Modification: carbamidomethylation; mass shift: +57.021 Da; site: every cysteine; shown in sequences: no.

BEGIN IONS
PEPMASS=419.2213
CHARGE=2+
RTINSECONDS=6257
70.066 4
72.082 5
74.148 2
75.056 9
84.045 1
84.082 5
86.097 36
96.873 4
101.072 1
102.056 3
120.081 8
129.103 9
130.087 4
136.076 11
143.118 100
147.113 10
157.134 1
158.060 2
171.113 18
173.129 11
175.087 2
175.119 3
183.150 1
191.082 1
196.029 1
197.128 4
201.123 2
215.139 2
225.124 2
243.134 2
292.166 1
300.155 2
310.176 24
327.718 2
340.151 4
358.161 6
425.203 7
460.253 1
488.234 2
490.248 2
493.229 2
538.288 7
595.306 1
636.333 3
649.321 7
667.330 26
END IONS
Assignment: GIELN[+0.9840]YK
Estimated confidence: near certain, 99%
Competing matches: -
Mods: deamidation on N5 | Elemental formula: C38H60N8O13 | Monoisotopic mass: 836.4280 Da | Share of listed intensity explained: 80% | Bonds covered: 5 of 6 | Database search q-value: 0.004 | Neutral mass: 836.428 Da | Order taken from the database: G1-I2
Interpreted peaks:
* 84.045 = imm(E-H2O)
* 84.082 = imm(K-NH3)
* 86.097 = imm(L/I)
* 102.056 = imm(E)
* 129.103 = y1-H2O
* 130.087 = y1-NH3
* 136.076 = imm(Y)
* 143.118 = a2
* 147.113 = y1
* 171.113 = b2
* 215.139 = IE-CO internal
* 225.124 = IE-H2O internal
* 243.134 = IE internal
* 292.166 = y2-H2O
* 300.155 = b3
* 310.176 = y2
* 340.151 = ELN[+0.9840]-H2O internal
* 358.161 = ELN[+0.9840] internal
* 425.203 = y3
* 538.288 = y4
* 649.321 = y5-H2O
* 667.330 = y5

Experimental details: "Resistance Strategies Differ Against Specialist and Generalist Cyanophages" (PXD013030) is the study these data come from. Peptides were generated by digestion with trypsin. Spectra from Q Exactive, fragmentation method HCD.